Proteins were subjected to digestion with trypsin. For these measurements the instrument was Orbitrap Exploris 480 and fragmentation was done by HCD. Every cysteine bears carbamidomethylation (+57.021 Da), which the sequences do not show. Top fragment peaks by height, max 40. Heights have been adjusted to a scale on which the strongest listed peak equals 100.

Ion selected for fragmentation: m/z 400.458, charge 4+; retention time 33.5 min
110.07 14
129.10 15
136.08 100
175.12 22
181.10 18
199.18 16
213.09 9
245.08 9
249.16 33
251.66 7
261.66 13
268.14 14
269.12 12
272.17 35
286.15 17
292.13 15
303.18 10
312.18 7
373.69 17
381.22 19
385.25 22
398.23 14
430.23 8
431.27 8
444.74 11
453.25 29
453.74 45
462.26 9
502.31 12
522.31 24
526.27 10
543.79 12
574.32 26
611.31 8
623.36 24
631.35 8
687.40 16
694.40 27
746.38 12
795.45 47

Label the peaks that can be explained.
y1 at 175.12, y2 at 303.18, y3 at 431.27, y4 at 502.31, y4^2 at 251.66, y5 at 631.35, y6 at 746.38, y6^2 at 373.69, y7^2 at 430.23, b2 at 286.15, b5 at 611.31, b2-H2O at 268.14, b2-NH3 at 269.12, b3-H2O at 381.22

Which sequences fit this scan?
* ERIPDELDEAKQR | 0.99
Probably co-isolated: IYQTATHLPR, charge 3, m/z 400.55; its peaks: y2 at 272.17, y3 at 385.25, y4 at 522.31, y5 at 623.36, y6 at 694.40, y7 at 795.45